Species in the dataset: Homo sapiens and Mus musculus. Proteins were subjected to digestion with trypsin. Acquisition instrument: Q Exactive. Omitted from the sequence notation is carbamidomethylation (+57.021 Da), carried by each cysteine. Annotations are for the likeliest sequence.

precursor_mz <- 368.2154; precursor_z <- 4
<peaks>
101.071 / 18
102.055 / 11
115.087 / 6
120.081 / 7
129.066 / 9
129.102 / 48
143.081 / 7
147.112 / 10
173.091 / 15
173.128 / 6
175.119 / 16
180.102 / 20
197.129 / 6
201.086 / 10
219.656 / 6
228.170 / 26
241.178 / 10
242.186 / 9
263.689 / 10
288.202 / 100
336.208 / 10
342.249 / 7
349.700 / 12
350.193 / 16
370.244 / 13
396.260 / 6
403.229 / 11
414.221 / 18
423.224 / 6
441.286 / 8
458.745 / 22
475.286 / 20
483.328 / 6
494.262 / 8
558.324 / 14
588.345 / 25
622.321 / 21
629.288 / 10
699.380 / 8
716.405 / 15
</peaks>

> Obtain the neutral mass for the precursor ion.
1468.832 Da [(m/z − 1.00728) × 4].

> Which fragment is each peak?
288.202 is y2, 588.345 is y5, 458.745 is y8^2, 414.221 is y7-18^2, 101.071 is Imm-Q, 175.119 is y1, 350.193 is y6-17^2, 173.091 is int AE-28, 716.405 is y6, 370.244 is b3, 349.700 is y6-18^2, 403.229 is y3, 102.055 is Imm-E, 201.086 is int AE, 242.186 is b2, 494.262 is y9^2, 699.380 is y6-17, 342.249 is a3, 143.081 is int AA, 423.224 is y7^2, 115.087 is int AA-28, 483.328 is b4

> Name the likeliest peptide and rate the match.
#1 LKQLAAEQGKDIR (prob. 99%)

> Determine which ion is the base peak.
m/z 288.202 is due to y2, that is, the last 2 residues (IR), charge 1+.

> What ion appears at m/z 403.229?
mz=403.229; ion=y3; description=the last 3 residues (DIR), charge 1+

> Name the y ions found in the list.
y1, y2, y3, y5, y6, y7, y8 and y9.